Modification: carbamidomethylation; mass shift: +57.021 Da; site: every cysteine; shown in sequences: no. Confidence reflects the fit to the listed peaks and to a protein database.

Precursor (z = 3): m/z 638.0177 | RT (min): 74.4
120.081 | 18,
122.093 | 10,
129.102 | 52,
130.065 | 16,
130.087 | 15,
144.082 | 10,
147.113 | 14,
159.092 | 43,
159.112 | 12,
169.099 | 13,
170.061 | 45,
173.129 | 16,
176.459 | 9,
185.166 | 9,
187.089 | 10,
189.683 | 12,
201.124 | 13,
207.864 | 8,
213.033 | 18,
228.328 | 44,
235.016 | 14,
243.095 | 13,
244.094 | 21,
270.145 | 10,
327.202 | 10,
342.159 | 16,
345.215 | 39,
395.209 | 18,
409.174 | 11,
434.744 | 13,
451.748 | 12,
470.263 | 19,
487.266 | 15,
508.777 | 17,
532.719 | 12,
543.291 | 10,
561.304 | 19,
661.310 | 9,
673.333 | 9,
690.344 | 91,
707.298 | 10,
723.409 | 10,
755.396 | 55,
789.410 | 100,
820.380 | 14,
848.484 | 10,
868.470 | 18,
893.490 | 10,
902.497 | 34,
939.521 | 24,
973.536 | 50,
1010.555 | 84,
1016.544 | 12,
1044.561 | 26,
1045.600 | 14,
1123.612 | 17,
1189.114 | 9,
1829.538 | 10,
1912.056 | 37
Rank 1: KPATVEELAALVEEERK, firm
Modifications: none
Chemical formula: C83H142N22O29
Intensity explained: 55%
Cleavages seen: 8 of 16
Organism: Kingella kingae
Observed mass: 1911.031 Da
Order not shown by the fragments: K1-E7, E14-R16
Labelled peaks: y1 (147.113), y4 (561.304), y5 (690.344), y6 (789.410), y6++ (395.209), y7 (902.497), y7++ (451.748), y8 (973.536), y8++ (487.266), y9 (1044.561), b7 (755.396), b8 (868.470), b8++ (434.744), b9 (939.521), b9++ (470.263), b10 (1010.555), y1-H2O (129.102), y1-NH3 (130.087), y4-H2O (543.291), internal PA (169.099), internal TV-CO (173.129), internal TV (201.124), internal PAT (270.145)

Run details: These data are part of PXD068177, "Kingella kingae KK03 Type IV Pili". Taxonomy: Kingella kingae PYKK081. Experimental condition: strain: KK03; genotype: wild type; material: purified type IV pili; medium: chocolate agar. The protein sample was treated with trypsin for digestion. The peptides were measured on Orbitrap Exploris 480.